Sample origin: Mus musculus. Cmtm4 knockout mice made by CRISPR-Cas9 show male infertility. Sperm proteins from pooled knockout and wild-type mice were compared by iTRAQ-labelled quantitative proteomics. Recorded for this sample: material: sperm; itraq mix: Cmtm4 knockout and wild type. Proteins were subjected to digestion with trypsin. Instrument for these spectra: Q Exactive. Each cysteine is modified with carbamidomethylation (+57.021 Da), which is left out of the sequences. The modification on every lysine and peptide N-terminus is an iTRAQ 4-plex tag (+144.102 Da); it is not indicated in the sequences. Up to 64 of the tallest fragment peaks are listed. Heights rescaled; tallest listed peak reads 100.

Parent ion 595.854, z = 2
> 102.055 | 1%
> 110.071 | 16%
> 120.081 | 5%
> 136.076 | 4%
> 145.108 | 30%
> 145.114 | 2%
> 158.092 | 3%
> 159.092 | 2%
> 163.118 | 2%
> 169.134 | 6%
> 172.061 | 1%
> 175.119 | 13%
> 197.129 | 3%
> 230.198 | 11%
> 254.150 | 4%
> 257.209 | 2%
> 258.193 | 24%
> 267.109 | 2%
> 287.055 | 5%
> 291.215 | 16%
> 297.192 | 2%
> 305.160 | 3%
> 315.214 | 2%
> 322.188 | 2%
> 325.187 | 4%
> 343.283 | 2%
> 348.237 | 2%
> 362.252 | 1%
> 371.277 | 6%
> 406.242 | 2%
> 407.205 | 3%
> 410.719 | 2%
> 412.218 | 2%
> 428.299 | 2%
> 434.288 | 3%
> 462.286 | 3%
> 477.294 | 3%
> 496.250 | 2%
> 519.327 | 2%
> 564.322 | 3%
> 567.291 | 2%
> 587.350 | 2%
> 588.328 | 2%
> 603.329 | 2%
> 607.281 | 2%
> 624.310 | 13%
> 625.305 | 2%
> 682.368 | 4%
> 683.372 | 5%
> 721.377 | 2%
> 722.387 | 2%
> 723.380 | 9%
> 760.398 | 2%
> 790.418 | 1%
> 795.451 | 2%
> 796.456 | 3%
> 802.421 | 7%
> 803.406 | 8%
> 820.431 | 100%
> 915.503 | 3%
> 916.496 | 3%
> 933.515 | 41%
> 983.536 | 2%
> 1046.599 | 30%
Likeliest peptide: ILPVGASSFR (confidence 99%)
Modifications: only the fixed ones; Theoretical neutral mass: 1189.6941 Da; Intensity explained: 69%; Cleavages seen: 8 of 9; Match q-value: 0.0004; Neutral mass: 1189.693 Da; Cleavage: one end was not made by the enzyme; Residues whose order the peaks leave open: none
Explained peaks: y1+ 175.119, y2+ 322.188, y4+ 496.250, y5+ 567.291, y6+ 624.310, y7+ 723.380, y8+ 820.431, y8++ 410.719, y9+ 933.515, b1+ 258.193, b2+ 371.277, y1-NH3+ 158.092, y2-NH3+ 305.160, y6-NH3+ 607.281, y8-H2O+ 802.421, y8-NH3+ 803.406, y9-H2O+ 915.503, y9-NH3+ 916.496, a1+ 230.198, a2+ 343.283, int(PV-CO) 169.134, int(PV) 197.129, int(PVG) 254.150, int(PVGA) 325.187, int(PVGAS) 412.218, imm(F) 120.081, cleaved tag 145.108